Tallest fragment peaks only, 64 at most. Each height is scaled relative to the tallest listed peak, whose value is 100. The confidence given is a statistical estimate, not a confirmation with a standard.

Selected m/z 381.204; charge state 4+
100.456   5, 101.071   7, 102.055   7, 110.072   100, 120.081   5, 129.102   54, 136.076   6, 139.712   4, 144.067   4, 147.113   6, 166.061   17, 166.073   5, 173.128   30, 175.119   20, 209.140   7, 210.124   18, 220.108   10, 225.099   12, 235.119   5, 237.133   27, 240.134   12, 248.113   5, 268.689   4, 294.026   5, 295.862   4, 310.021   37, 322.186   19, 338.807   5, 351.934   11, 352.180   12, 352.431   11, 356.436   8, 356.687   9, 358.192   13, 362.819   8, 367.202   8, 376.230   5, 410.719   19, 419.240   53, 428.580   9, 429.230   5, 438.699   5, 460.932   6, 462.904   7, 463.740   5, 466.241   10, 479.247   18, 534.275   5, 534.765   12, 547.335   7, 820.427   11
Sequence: VHSLQHSGEKPFR, probability 99%
Mods: none
Molecular formula: C67H104N22O19
Monoisotopic mass: 1520.7848 Da
Explained intensity: 57%
Bonds covered: 9 of 12
Neutral mass: 1520.787 Da
Order taken from the database: S3-Q5, G8-E9
Assignments:
| m/z | ion |
|---|---|
| 110.072 | imm. H |
| 419.240 | y3 |
| 237.133 | b2 |
| 175.119 | y1 |
| 322.186 | y2 |
| 410.719 | y7++ |
| 210.124 | y3++ |
| 479.247 | y8++ |
| 358.192 | y6-H2O++ |
| 225.099 | internal HS |
| 534.765 | y9-NH3++ |
| 820.427 | y7 |
| 466.241 | internal HSLQ |
| 356.687 | y12++++ isotope |
| 356.436 | y12++++ |
| 367.202 | y6++ |
| 547.335 | y4 |
| 209.140 | a2 |
| 101.071 | imm. Q |
| 102.055 | imm. E |
| 429.230 | y11+++ |
| 120.081 | imm. F |
| 534.275 | y9-H2O++ |

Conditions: Organism of origin: Mus musculus. Sample details: strain: E14 mouse embryonic stem cells; material: cell lysate; genotype: stable expression of human PADI4; extract: cyclic peptide pull-down. Cleaved with trypsin. Tandem mass spectra were obtained on Q Exactive by means of HCD fragmentation.